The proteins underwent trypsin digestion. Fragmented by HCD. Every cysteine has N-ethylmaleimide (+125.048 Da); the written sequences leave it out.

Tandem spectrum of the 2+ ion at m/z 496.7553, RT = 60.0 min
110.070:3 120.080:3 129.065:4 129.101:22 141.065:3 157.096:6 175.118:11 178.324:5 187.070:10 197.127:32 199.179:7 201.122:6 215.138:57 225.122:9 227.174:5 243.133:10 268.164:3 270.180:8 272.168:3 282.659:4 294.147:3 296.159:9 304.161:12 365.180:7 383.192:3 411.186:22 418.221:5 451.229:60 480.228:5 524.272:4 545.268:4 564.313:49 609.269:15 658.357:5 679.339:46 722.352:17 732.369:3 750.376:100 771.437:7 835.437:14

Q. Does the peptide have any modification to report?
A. No, there is none to report.

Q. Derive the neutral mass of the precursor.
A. From (m/z − 1.00728) × 2 we get 991.496 Da.

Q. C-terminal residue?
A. Arginine, symbol R.

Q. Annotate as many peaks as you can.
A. 175.118 [y1]; 304.161 [y2]; 451.229 [y3]; 564.313 [y4]; 282.659 [y4 2+]; 679.339 [y5]; 750.376 [y6]; 243.133 [b2]; 732.369 [y6-H2O]; 225.122 [b2-H2O]; 296.159 [b3-H2O]; 411.186 [b4-H2O]; 524.272 [b5-H2O]; 215.138 [a2]; 187.070 [internal-AD]; 120.080 [F immonium]

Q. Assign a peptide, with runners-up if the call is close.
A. EIADIFER (99%)

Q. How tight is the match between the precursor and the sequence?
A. The expected m/z is 496.7560, making the error -1.4 ppm.

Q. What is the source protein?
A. 6-phosphogluconate dehydrogenase, decarboxylating (AAT19DRAFT_15167, A0A2T0A6H7, Rhodotorula toruloides), residues 216 to 223; number of other genes with the same peptide: 3.

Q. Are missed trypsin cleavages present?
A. Count: 0.

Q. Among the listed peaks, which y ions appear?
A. y1, y2, y3, y4, y5 and y6.